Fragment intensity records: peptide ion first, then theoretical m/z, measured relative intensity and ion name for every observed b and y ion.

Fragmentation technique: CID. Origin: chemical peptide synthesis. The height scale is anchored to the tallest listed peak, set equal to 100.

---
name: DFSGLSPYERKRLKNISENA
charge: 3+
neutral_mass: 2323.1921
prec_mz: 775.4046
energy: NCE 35
mzs: [263.10,333.14,350.13,388.20,407.16,420.17,520.24,533.26,576.77,607.27,647.30,664.89,704.33,718.87,729.41,775.39,775.41,839.46,859.47,867.39,888.48,896.48,902.99,953.02,959.53,988.04,996.43,996.54,1031.56,1044.58,1061.06,1152.53,1172.67,1280.63,1328.78,1436.73,1457.82]
intensities: [8,2,2,1,3,2,5,2,3,7,4,10,8,15,3,1,1,10,29,2,3,6,46,21,14,57,11,11,100,2,46,1,1,1,1,1,1]
assignment: ["b2+","y3+","b3+","y7++","b4+","y4+","b5+","y5+","b10++","b6+","y6+","y11++","b7+","b12++","y12++","y7+","b13++","b14++","y14++","b8+","y8+","b15++","y15++","b16++","y16++","y17++","b9+","b17++","y18++","y9+","b18++","b10+","y10+","b11+","y11+","b12+","y12+"]

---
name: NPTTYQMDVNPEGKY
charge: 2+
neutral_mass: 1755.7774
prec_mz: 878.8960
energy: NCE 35
mzs: [310.18,313.15,367.20,414.20,461.22,496.24,577.26,590.77,593.29,672.30,705.32,707.34,722.82,773.35,788.36,806.40,821.87,836.36,921.43,951.39,1050.46,1052.47,1164.50,1180.53,1261.55,1343.59,1390.59,1444.64,1447.62,1545.69,1575.71,1642.74]
intensities: [3,2,17,4,1,4,5,1,100,6,16,66,7,12,10,27,68,16,37,19,46,48,70,38,2,46,17,38,8,8,1,1]
assignment: ["y2+","b3+","y3+","b4+","y8++","y4+","b5+","y10++","y5+","y11++","b6+","y6+","y12++","y13++","b14++","y7+","y14++","b7+","y8+","b8+","b9+","y9+","b10+","y10+","b11+","y11+","b12+","y12+","b13+","y13+","b14+","y14+"]

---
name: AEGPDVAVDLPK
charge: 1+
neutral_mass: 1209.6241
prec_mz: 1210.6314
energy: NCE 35
mzs: [355.16,357.25,470.19,472.28,569.26,571.34,640.29,642.38,739.36,741.45,854.39,856.48,953.53,967.47,1010.55,1064.53,1139.59]
intensities: [1,5,12,22,25,21,15,30,23,51,59,4,9,76,100,4,2]
assignment: ["b4+","y3+","b5+","y4+","b6+","y5+","b7+","y6+","b8+","y7+","b9+","y8+","y9+","b10+","y10+","b11+","y11+"]

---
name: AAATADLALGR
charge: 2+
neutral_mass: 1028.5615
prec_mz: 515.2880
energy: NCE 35
mzs: [175.12,214.12,232.14,315.17,322.69,345.22,358.21,386.20,408.73,416.26,444.25,479.77,501.23,529.35,614.31,644.37,685.35,715.41,798.44,816.46,855.46,887.49,958.53]
intensities: [6,11,71,33,1,70,3,36,6,82,80,7,19,27,31,100,40,82,62,55,7,37,1]
assignment: ["y1+","b3+","y2+","b4+","y6++","y3+","y7++","b5+","y8++","y4+","y9++","y10++","b6+","y5+","b7+","y6+","b8+","y7+","b9+","y8+","b10+","y9+","y10+"]

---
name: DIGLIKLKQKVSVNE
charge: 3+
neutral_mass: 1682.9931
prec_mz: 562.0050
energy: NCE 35
mzs: [229.12,262.10,286.14,320.71,338.19,361.17,399.22,402.22,441.29,448.20,466.26,505.32,512.31,522.81,547.27,569.37,586.85,618.91,640.40,643.40,662.42,675.37,699.94,711.96,728.45,753.49,768.98,784.99,803.43,881.58,931.52,1009.64,1044.60,1137.74,1172.70,1236.80,1285.78]
intensities: [4,1,2,1,1,1,1,1,1,1,1,1,1,1,1,1,1,1,1,6,1,1,2,6,100,1,17,1,1,1,1,1,1,1,1,1,1]
assignment: ["b2+","y2+","b3+","b6++","y6++","y3+","b4+","y7++","b8++","y4+","y8++","b9++","b5+","y9++","y5+","b10++","y10++","b11++","b6+","y11++","b12++","y6+","y12++","b13++","y13++","b7+","b14++","y14++","y7+","b8+","y8+","b9+","y9+","b10+","y10+","b11+","y11+"]

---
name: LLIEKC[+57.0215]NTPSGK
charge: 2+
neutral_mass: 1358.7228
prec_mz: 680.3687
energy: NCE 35
mzs: [204.13,227.18,291.17,302.16,340.26,379.22,382.17,388.22,436.24,446.22,469.30,489.27,510.74,535.29,567.28,597.40,603.31,623.83,757.43,763.34,871.47,891.44,972.52,1020.48,1069.57,1133.56,1156.60,1213.62,1246.65]
intensities: [3,19,6,1,7,1,2,34,2,10,9,13,13,3,100,5,11,22,8,55,14,45,31,50,2,27,4,8,1]
assignment: ["y2+","b2+","y3+","y6++","b3+","b6++","y7++","y4+","b7++","y8++","b4+","y5+","y9++","b9++","y10++","b5+","y6+","y11++","b6+","y7+","b7+","y8+","b8+","y9+","b9+","y10+","b10+","b11+","y11+"]

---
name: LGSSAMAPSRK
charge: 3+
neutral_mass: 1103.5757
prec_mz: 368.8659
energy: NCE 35
mzs: [147.11,152.11,171.11,244.15,258.14,279.67,303.21,345.18,345.19,380.71,390.25,416.21,424.23,467.74,479.74,487.30,496.25,547.25,558.34,618.29,689.38,715.34,760.41,847.45]
intensities: [1,1,7,9,1,3,1,2,2,3,1,1,5,37,1,42,100,3,2,1,1,1,1,1]
assignment: ["y1+","y2++","b2+","y4++","b3+","y5++","y2+","b4+","y6++","y7++","y3+","b5+","y8++","y9++","b10++","y4+","y10++","b6+","y5+","b7+","y6+","b8+","y7+","y8+"]

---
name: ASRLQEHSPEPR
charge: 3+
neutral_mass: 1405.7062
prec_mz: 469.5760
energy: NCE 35
mzs: [158.09,159.08,175.12,201.11,249.64,272.17,278.66,293.15,315.18,343.19,361.68,401.21,411.71,426.20,428.26,455.23,490.23,498.27,546.78,556.32,568.28,585.30,616.80,624.83,668.34,685.36,722.36,822.42,851.40,909.45,979.46]
intensities: [1,1,6,1,5,100,2,2,3,6,6,3,42,4,3,84,71,52,3,9,58,22,2,2,1,14,2,4,1,3,1]
assignment: ["b3++","b2+","y1+","y3++","y4++","y2+","b5++","y5++","b3+","b6++","y6++","y3+","b7++","y7++","b4+","b8++","y8++","y4+","y9++","b5+","b10++","y5+","b11++","y10++","y11++","b6+","y6+","b7+","y7+","b8+","y8+"]

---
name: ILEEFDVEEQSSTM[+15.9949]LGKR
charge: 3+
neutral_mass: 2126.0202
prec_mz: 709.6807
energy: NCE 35
mzs: [227.18,237.16,303.21,310.68,356.22,360.24,361.20,404.72,448.24,473.32,485.26,512.27,576.79,620.35,632.33,641.31,690.84,721.40,747.36,748.36,808.43,821.89,846.42,886.41,895.47,950.93,975.47,1023.53,1232.57,1281.61]
intensities: [3,1,1,1,1,1,1,1,1,1,2,1,1,2,2,4,3,1,1,8,1,14,1,20,1,100,1,1,1,1]
assignment: ["b2+","y4++","y2+","y5++","b3+","y3+","y6++","y7++","y8++","y4+","b4+","y9++","y10++","y5+","b5+","y11++","y12++","y6+","b6+","y13++","y7+","y14++","b7+","y15++","y8+","y16++","b8+","y9+","b10+","y11+"]

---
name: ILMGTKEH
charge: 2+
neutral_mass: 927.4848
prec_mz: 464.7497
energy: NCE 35
mzs: [156.08,227.18,257.63,285.12,286.15,351.67,358.22,387.21,408.21,413.21,415.24,514.26,516.29,571.28,644.38,702.32,773.42,815.41]
intensities: [4,31,1,2,1,45,4,1,25,7,2,5,1,33,1,100,8,6]
assignment: ["y1+","b2+","y4++","y2+","y5++","y6++","b3+","b7++","y7++","y3+","b4+","y4+","b5+","y5+","b6+","y6+","b7+","y7+"]

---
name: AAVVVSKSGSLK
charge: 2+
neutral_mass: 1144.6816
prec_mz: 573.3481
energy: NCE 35
mzs: [242.15,260.20,310.19,328.21,341.22,347.23,353.71,371.73,400.24,403.24,404.25,440.29,443.75,452.78,491.28,500.30,502.31,527.32,537.83,619.38,655.41,706.41,742.45,799.47,805.48,886.50,904.55,999.58,1003.61,1074.65]
intensities: [40,2,1,1,42,2,2,1,1,13,7,12,4,60,28,1,74,5,15,18,3,93,4,1,100,5,41,5,4,1]
assignment: ["b3+","y2+","y6++","b7++","b4+","y3+","y7++","b8++","b9++","y8++","y4+","b5+","b10++","y9++","y5+","b11++","y10++","b6+","y11++","y6+","b7+","y7+","b8+","b9+","y8+","b10+","y9+","b11+","y10+","y11+"]

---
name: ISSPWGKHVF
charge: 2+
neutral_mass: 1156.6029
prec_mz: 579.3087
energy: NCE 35
mzs: [166.09,201.12,265.15,288.16,294.17,378.71,385.21,387.21,402.21,435.73,447.24,479.25,496.77,522.77,530.31,571.29,587.33,628.31,756.40,773.41,870.46,893.46,957.49,992.53,1044.53]
intensities: [2,2,7,1,1,1,1,2,5,34,14,37,100,18,4,16,5,1,3,4,18,7,6,5,2]
assignment: ["y1+","b2+","y2+","b3+","y5++","b7++","b4+","y6++","y3+","y7++","b8++","y8++","b9++","y9++","y4+","b5+","y5+","b6+","b7+","y6+","y7+","b8+","y8+","b9+","y9+"]

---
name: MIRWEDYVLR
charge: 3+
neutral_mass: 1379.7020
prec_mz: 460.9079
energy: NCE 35
mzs: [175.12,194.14,201.12,245.13,275.67,288.20,294.16,333.18,358.68,387.27,401.23,416.19,490.75,497.73,547.26,550.33,568.80,587.31,603.80,625.34,665.36,716.35,794.40,831.38,980.48,994.45,1093.51]
intensities: [11,2,31,8,8,33,1,3,15,42,3,27,2,9,8,24,100,8,2,87,19,5,1,9,1,4,1]
assignment: ["y1+","y3++","b3++","b2+","y4++","y2+","b4++","y5++","b5++","y3+","b3+","b6++","y7++","b7++","b8++","y4+","y8++","b4+","b9++","y9++","y5+","b5+","y6+","b6+","y7+","b7+","b8+"]

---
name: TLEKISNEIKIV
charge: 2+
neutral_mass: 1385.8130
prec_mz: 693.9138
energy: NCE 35
mzs: [215.14,231.17,344.18,358.22,359.27,458.24,458.28,472.28,472.35,514.78,522.33,578.83,585.36,586.85,601.39,635.37,643.39,672.39,715.43,786.44,802.47,915.48,915.55,1028.56,1043.65,1156.66,1172.69]
intensities: [4,4,3,1,10,1,1,12,12,2,3,14,11,7,2,100,2,12,2,2,10,20,20,40,4,19,4]
assignment: ["b2+","y2+","b3+","y6++","y3+","b8++","y8++","b4+","y4+","b9++","y9++","b10++","b5+","y10++","y5+","b11++","y11++","b6+","y6+","b7+","y7+","b8+","y8+","b9+","y9+","b10+","y10+"]